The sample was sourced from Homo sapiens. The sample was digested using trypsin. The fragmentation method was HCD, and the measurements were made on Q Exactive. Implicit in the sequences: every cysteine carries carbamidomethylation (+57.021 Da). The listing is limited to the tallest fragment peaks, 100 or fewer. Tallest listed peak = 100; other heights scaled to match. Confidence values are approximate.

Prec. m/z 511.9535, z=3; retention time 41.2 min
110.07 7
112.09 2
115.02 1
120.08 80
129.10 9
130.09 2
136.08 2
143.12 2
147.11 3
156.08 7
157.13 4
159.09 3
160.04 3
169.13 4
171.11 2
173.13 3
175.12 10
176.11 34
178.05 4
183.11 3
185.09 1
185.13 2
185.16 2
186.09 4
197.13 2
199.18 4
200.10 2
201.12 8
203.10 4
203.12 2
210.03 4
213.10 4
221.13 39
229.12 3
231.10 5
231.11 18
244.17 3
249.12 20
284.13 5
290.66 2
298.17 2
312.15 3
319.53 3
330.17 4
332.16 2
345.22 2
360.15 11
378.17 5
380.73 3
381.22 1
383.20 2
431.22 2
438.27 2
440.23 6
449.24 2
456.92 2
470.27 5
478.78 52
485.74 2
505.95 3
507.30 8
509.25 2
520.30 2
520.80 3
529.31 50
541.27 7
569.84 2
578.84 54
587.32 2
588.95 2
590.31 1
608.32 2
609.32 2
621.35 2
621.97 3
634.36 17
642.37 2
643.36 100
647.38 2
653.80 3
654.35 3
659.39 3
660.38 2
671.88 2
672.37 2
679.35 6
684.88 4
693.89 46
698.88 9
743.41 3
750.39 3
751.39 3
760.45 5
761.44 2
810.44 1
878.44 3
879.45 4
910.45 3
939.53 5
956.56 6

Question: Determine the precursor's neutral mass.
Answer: Multiplying (m/z − 1.00728) by 3 gives a neutral mass of 1532.839 Da.

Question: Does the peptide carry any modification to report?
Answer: No, nothing to report.

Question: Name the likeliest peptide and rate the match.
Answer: FTEVTPVTGASLRR [0.99]

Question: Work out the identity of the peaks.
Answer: 175.12 = y1 | 659.39 = y6 | 760.45 = y7 | 380.73 = y7^2+ | 956.56 = y9 | 478.78 = y9^2+ | 529.31 = y10^2+ | 578.84 = y11^2+ | 643.36 = y12^2+ | 693.89 = y13^2+ | 249.12 = b2 | 378.17 = b3 | 642.37 = y6-NH3 | 743.41 = y7-NH3 | 939.53 = y9-NH3 | 470.27 = y9-NH3^2+ | 520.30 = y10-H2O^2+ | 520.80 = y10-NH3^2+ | 569.84 = y11-H2O^2+ | 634.36 = y12-H2O^2+ | 684.88 = y13-H2O^2+ | 231.11 = b2-H2O | 360.15 = b3-H2O | 221.13 = a2 | 505.95 = prec-H2O^3+ | 169.13 = int. PV-CO | 173.13 = int. VT-CO | 183.11 = int. VT-H2O | 197.13 = int. PV | 201.12 = int. VT | 203.10 = int. TE-CO | 229.12 = int. EV | 231.10 = int. TE | 298.17 = int. VTP | 312.15 = int. TEV-H2O | 330.17 = int. TEV | 431.22 = int. TEVT | 112.09 = immonium R-NH3 | 120.08 = immonium F

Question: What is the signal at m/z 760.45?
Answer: The ion y7 accounts for m/z 760.45: the last 7 residues (TGASLRR), charge 1+.

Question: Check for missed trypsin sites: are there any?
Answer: missed=1; after R13.

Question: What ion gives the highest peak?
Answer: Identity of m/z 643.36: y12^2+ - the last 12 residues (EVTPVTGASLRR), charge 2+.